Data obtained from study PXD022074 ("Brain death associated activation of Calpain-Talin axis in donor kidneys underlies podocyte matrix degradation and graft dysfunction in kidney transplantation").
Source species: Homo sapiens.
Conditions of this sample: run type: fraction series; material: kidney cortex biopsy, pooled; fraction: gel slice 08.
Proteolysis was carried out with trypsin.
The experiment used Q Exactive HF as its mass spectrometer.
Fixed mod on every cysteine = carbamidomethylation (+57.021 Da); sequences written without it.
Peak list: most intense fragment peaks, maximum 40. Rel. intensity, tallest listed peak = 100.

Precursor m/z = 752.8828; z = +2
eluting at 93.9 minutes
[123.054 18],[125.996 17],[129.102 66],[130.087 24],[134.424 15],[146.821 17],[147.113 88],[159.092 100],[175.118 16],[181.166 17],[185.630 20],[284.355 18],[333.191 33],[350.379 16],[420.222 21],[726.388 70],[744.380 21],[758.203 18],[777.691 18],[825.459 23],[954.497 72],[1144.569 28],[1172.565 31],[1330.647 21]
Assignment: RNVVAGEVEMSWK
P(correct): 0.99
Runners-up: none in contention
Mods: none
Formula: C65H105N19O20S
Calculated mass: 1503.7504 Da
Bonds covered: 6 of 12
Source protein: Villin-1 (VIL1, P09327)
Position in protein: 146-158
Taxon: Homo sapiens
Explained peaks: y1-H2O 129.10, y1-NH3 130.09, y1 147.11, Imm-W 159.09, y2 333.19, y3 420.22, b7 726.39, b8 825.46, b9 954.50, a11 1144.57, b11 1172.57, y12-H2O 1330.65